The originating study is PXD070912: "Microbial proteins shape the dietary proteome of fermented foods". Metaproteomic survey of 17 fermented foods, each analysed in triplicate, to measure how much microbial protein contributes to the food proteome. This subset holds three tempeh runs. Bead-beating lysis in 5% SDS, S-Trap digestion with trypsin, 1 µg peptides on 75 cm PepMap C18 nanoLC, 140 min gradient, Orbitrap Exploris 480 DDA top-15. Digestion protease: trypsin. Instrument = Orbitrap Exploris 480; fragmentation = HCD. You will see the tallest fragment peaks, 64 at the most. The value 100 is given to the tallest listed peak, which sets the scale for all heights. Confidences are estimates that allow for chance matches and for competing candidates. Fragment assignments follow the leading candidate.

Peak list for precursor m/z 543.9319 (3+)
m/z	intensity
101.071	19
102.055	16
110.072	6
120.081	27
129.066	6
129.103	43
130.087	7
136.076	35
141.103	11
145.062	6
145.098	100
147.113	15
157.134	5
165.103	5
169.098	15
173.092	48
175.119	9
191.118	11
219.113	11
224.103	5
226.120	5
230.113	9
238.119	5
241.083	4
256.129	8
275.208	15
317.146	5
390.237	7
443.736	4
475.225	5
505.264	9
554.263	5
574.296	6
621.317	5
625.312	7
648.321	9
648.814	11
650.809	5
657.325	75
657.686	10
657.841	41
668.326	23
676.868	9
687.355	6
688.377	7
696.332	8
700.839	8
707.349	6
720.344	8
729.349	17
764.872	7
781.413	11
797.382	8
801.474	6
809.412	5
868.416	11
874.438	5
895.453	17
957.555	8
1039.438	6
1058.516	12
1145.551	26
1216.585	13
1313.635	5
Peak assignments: a2 at 145.10 | y11 2+ at 657.33 | b2 at 173.09 | y1-H2O at 129.10 | imm. Y at 136.08 | y9 at 1145.55 | y5 at 668.33 | internal AG-CO at 101.07 | y7 at 895.45 | y13 2+ at 729.35 | y2 at 275.21 | y1 at 147.11 | internal PA at 169.10 | y10 at 1216.59 | y8 at 1058.52 | y6 at 781.41 | y11-NH3 2+ at 648.81 | internal PA-CO at 141.10 | y11-H2O 2+ at 648.32 | b3 at 230.11 | y4 at 505.26 | y13-H2O 2+ at 720.34 | y12 2+ at 700.84 | internal SPA at 256.13 | y14 2+ at 764.87 | y1-NH3 at 130.09 | y3 at 390.24 | internal GS at 145.06 | internal AG at 129.07 | b7-H2O at 554.26 | b4 at 317.15 | internal SPA-H2O at 238.12 | y11 at 1313.64
Top candidate: TAGSPASYNLYDDKK (confidence 99%)
Modifications: none | Chemical formula: C71H108N18O26 | Calculated mass: 1628.7682 Da | Precursor mass error: +3.5 ppm | Backbone bonds with an ion: 14 of 14 | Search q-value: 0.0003 | Cleavage: one end was not made by the enzyme | Order not fixed by the main ion series: none